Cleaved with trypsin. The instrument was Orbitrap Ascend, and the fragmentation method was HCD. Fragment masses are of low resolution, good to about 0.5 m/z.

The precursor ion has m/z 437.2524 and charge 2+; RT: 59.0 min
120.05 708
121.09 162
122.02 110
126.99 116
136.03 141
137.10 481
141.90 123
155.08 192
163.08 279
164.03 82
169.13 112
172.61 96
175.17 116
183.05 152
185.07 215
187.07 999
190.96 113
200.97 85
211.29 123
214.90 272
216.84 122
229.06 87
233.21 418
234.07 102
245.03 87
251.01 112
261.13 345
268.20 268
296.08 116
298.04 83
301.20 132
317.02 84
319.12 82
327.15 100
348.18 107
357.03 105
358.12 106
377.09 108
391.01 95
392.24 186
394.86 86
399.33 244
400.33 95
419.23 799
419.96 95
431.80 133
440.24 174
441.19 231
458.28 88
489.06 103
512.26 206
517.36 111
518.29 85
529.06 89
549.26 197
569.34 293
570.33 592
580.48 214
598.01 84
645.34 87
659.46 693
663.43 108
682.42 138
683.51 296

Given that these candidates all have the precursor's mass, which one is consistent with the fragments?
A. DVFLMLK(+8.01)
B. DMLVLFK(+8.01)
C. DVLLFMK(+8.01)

A

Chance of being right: 99%
Peak identities:
155.08	y1
268.20	y2
399.33	y3
512.26	y4
659.46	y5
214.90	b2
137.10	y1-H2O
187.07	a2
120.05	imm F